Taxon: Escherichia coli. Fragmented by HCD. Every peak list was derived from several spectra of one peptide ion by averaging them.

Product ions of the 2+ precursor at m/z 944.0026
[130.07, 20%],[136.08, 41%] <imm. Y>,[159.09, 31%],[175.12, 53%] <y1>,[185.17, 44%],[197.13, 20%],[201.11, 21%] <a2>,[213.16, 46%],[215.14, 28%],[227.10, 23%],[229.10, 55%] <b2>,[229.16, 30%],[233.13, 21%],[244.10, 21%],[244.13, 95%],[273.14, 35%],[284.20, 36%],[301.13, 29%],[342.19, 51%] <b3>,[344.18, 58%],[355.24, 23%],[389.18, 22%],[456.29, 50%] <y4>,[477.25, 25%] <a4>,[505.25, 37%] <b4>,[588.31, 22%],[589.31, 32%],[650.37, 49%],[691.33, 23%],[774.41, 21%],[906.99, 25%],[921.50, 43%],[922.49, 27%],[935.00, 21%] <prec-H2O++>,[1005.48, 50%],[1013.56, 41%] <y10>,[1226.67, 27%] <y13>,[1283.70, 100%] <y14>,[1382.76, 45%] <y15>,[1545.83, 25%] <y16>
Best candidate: PMLYVGGGVGMAQAVPALR (confidence 90%)
Modified residues: none
Calculated monoisotopic mass: 1885.9906 Da
Share of listed intensity explained: 40%
Cleavages seen: 8 of 18
From protein: Putative acetolactate synthase isozyme 2 large subunit (ilvG, P0DP89)
Protein positions: 199-217
Organism: Escherichia coli